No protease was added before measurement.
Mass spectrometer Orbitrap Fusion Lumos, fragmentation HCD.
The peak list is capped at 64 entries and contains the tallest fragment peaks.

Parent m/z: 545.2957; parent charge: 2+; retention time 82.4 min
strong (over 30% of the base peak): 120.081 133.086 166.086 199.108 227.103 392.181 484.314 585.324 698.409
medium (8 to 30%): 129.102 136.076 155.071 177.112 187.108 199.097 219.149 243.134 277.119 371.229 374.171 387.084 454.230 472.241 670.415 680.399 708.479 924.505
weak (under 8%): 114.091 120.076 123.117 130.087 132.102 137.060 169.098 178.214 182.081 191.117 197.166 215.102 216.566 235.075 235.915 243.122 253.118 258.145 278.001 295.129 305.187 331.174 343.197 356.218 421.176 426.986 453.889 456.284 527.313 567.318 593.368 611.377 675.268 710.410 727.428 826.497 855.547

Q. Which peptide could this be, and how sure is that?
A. DVKELIPEF
Assignment confidence: 99%
Lower-ranked matches: n/a

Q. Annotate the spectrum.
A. F immonium (120.081), y1 (166.086), a2 (187.108), int. PE-CO (199.108), b2 (215.102), int. PE (227.103), int. EL (243.134), int. KE (258.145), y2-H2O (277.119), y2 (295.129), b3 (343.197), int. ELI (356.218), int. KEL (371.229), y3-H2O (374.171), y3 (392.181), b4-H2O (454.230), b4 (472.241), int. KELI (484.314), b5-H2O (567.318), b5 (585.324), a6 (670.415), b6-H2O (680.399), b6 (698.409), b8 (924.505)

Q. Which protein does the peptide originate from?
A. Lysosomal-trafficking regulator (LYST, Q99698), residues 3289 to 3297; number of other genes with the same peptide: 4.

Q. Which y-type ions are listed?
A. y1, y2 and y3.

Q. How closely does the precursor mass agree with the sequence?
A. Calc. m/z 545.2950, error +1.3 ppm.